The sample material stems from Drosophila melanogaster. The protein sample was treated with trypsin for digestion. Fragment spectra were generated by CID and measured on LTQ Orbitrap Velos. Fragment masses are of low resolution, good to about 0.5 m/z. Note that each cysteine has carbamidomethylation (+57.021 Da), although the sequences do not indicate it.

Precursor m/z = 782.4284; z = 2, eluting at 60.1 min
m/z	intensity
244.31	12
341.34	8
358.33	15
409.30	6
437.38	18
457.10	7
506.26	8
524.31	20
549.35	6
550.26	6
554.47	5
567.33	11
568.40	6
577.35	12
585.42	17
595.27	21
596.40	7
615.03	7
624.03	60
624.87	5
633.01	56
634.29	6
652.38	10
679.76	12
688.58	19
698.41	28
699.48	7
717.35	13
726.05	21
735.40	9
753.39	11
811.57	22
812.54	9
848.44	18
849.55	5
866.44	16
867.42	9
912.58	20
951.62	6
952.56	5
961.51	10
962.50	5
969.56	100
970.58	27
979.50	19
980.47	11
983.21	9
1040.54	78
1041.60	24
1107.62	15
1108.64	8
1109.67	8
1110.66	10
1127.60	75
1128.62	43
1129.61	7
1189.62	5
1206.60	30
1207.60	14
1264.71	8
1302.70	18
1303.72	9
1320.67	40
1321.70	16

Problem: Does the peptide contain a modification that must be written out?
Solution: Modifications to report: none.

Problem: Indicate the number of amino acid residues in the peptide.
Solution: Number of residues: 15.

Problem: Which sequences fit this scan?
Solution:
* LGEHSAGTLLQVNPK | near certain

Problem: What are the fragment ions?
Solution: 358.33 (y(3)); 409.30 (a(4)); 506.26 (b(5)-H2O); 524.31 (b(5)); 554.47 (b(11)^2); 567.33 (y(5)-H2O or a(6)); 577.35 (b(6)-H2O); 585.42 (y(5)); 595.27 (b(6)); 596.40 (b(6) iso1); 624.03 (y(12)-H2O^2); 633.01 (y(12)^2); 634.29 (b(7)-H2O); 652.38 (b(7)); 698.41 (y(6)); 699.48 (y(6) iso1); 726.05 (y(14)^2); 735.40 (b(8)-H2O); 753.39 (b(8)); 811.57 (y(7)); 812.54 (y(7) iso1); 848.44 (b(9)-H2O); 849.55 (b(9)-H2O iso1); 866.44 (b(9)); 867.42 (b(9) iso1); 912.58 (y(8)); 951.62 (y(9)-H2O); 961.51 (b(10)-H2O); 969.56 (y(9)); 970.58 (y(9) iso1); 979.50 (b(10)); 980.47 (b(10) iso1); 1040.54 (y(10)); 1041.60 (y(10) iso1); 1107.62 (b(11)); 1108.64 (b(11) iso1); 1109.67 (y(11)-H2O); 1110.66 (y(11)-NH3); 1127.60 (y(11)); 1128.62 (y(11) iso1); 1189.62 (b(12)-NH3); 1206.60 (b(12)); 1207.60 (b(12) iso1); 1264.71 (y(12)); 1302.70 (b(13)-H2O); 1303.72 (b(13)-H2O iso1); 1320.67 (b(13)); 1321.70 (b(13) iso1)